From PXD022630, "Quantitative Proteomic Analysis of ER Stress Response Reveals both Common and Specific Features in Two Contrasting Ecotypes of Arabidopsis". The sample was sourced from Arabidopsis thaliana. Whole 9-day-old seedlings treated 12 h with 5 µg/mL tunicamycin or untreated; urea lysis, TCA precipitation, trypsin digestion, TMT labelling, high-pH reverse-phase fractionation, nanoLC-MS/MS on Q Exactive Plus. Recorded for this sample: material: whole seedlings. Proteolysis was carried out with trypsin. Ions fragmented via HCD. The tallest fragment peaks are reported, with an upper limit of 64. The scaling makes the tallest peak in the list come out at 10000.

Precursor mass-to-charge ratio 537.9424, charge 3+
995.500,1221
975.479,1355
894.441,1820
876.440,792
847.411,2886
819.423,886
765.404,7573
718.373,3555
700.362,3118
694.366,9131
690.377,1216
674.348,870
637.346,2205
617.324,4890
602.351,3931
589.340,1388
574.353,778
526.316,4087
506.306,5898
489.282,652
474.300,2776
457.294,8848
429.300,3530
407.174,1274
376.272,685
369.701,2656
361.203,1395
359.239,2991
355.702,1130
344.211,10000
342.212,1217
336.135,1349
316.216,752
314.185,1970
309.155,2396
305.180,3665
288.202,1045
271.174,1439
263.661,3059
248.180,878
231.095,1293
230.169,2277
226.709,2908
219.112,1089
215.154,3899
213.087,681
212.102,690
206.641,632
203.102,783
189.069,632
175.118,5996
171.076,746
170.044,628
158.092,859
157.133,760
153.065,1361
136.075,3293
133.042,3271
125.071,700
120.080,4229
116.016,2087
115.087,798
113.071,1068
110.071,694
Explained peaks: 120.080: imm F; 133.042: imm C(cam); 158.092: y(1)-NH3; 175.118: y(1); 189.069: internal GM; 203.102: internal TE-CO; 213.087: internal TE-H2O; 219.112: internal FA; 230.169: tag ion; 231.095: internal TE; 271.174: y(2)-NH3; 288.202: y(2); 316.216: a(1); 336.135: internal GMF; 342.212: y(3)-NH3; 344.211: b(1); 359.239: y(3); 407.174: internal AGMF; 429.300: a(2); 457.294: b(2); 489.282: y(4)-NH3; 506.306: y(4); 617.324: b(3); 637.346: y(5); 690.377: a(4); 694.366: y(6); 700.362: b(4)-H2O; 718.373: b(4); 765.404: y(7); 819.423: a(5); 847.411: b(5); 876.440: y(8)-H2O; 894.441: y(8); 975.479: b(7); 995.500: y(9)
Ranked matches:
#1 [TMT6plex]-NIC[Carbamidomethyl]TEAGMFAIR - high, 99%
PTMs: a TMT 6/10/11-plex tag on the N-terminus and carbamidomethylation on C3
Elemental formula: C66[13C]4H115N18[15N]O20S2
Calculated monoisotopic mass: 1610.8112 Da
Explained intensity: 66%
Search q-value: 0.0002
Precursor neutral mass: 1610.805 Da